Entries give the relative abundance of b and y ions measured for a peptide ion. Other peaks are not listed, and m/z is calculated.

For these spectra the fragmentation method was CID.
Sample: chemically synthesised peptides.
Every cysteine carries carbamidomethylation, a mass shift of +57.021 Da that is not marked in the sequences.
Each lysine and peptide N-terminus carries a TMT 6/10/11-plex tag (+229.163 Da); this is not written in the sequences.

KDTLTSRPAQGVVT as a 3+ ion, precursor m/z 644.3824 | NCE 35
219.134	2	y(2)+
294.218	2	b(1)++
351.731	67	b(2)++
402.255	5	b(3)++
458.797	5	b(4)++
509.321	2	b(5)++
587.428	2	b(1)+
615.346	5	y(12)++
630.887	9	b(7)++
671.372	2	y(7)+
702.455	5	b(2)+
714.932	5	b(9)++
778.962	9	b(10)++
807.472	37	b(11)++
827.473	2	y(8)+
857.007	100	b(12)++
906.541	35	b(13)++
1015.553	5	y(10)+
1128.637	2	y(11)+
1229.685	21	y(12)+

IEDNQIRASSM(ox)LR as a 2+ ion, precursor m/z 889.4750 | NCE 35
587.324	100	b(3)+
596.317	67	y(10)++
653.830	17	y(11)++
1191.626	50	y(10)+

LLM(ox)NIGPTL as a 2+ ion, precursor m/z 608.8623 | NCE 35
233.150	2	y(2)+
330.202	26	y(3)+
343.254	1	b(1)+
387.224	54	y(4)+
456.338	3	b(2)+
500.308	15	y(5)+
603.374	2	b(3)+
717.417	18	b(4)+
761.386	2	y(7)+
830.501	100	b(5)+
887.522	51	b(6)+